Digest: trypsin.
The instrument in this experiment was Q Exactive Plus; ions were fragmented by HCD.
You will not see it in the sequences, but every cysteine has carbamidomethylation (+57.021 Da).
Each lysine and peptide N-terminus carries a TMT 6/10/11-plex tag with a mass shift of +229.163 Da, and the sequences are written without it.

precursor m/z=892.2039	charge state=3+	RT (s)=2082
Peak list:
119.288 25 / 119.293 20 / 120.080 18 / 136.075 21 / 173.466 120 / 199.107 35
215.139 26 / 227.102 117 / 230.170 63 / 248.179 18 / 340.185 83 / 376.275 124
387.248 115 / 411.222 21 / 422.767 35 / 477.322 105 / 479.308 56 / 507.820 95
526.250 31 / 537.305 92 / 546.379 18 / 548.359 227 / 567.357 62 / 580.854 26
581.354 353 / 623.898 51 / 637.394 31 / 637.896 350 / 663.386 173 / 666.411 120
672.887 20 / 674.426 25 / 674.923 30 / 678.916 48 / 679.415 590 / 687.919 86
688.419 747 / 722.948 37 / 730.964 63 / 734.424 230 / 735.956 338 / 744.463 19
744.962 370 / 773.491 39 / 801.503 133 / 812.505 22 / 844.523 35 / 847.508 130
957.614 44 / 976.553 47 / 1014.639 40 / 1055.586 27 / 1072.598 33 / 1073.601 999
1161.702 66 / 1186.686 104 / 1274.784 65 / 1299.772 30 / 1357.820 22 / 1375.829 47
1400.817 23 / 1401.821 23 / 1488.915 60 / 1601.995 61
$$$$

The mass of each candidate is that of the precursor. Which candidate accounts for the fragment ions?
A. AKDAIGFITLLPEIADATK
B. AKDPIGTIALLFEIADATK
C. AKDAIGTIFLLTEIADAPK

A

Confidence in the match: confident
Fragment assignments:
m/z 1073.601: y8
m/z 688.419: b9^2
m/z 679.415: b9-18^2
m/z 744.962: b10^2
m/z 581.354: b7^2
m/z 637.896: b8^2
m/z 735.956: b10-18^2
m/z 734.424: y5
m/z 548.359: y3
m/z 663.386: y4
m/z 801.503: b11^2
m/z 847.508: y6
m/z 376.275: y1
m/z 227.102: PE internal
m/z 387.248: b3^2
m/z 477.322: y2
m/z 1186.686: y9
m/z 507.820: b6^2
m/z 537.305: y8^2
m/z 340.185: LPE internal
m/z 1161.702: b7
m/z 1274.784: b8
m/z 230.170: tag ion
m/z 1601.995: b11
m/z 1488.915: b10
m/z 479.308: b5^2
m/z 1375.829: b9
m/z 976.553: y7
m/z 957.614: b5
m/z 1014.639: b6
m/z 773.491: b3
m/z 422.767: b4^2
m/z 199.107: PE-28 internal
m/z 844.523: b4
m/z 526.250: PEIAD internal
m/z 1299.772: y10
m/z 1055.586: y8-18
m/z 215.139: IT internal
m/z 1401.821: y11 M+1
m/z 1400.817: y11
m/z 1357.820: b9-18
m/z 411.222: PEIA internal
m/z 120.080: imm. F